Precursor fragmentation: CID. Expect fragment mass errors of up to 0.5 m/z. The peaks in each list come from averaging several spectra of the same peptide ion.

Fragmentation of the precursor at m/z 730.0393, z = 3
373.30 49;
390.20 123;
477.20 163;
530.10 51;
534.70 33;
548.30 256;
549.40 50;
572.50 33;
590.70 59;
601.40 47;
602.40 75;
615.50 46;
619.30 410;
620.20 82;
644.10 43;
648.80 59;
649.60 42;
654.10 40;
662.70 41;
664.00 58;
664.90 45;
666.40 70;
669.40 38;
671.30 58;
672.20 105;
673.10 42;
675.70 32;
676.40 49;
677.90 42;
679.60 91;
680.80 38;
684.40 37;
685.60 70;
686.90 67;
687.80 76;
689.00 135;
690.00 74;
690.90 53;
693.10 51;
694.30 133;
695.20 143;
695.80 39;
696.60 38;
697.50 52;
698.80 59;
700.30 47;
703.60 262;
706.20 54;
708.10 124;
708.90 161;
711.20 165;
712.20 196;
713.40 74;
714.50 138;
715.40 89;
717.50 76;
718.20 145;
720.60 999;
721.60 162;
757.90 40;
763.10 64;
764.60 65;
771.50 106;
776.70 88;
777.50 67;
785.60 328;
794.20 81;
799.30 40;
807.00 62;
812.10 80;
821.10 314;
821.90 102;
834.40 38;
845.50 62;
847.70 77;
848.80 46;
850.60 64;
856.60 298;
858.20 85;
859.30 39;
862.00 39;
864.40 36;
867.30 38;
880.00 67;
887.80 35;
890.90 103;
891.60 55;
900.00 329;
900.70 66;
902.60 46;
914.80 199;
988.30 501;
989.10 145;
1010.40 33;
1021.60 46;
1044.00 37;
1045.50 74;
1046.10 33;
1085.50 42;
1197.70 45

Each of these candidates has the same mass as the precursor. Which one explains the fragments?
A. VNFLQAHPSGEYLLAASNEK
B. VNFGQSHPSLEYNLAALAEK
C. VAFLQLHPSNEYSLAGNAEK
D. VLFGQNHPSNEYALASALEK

A
Matched b and y ions: 21 for A, 11 for B, 8 for C and 10 for D.

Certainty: almost certain, 99%
Ions assigned: y3 390.20, y4 477.20, y5 548.30, y5 13C 549.40, y6 619.30, y6 13C 620.20, b12 2+ 672.20, b14 2+ 785.60, y15 2+ 794.20, b15-H2O 2+ 812.10, b15 2+ 821.10, y8 845.50, b16 2+ 856.60, y16 2+ 858.20, b17 2+ 900.00, y17 2+ 914.80, y18 2+ 988.30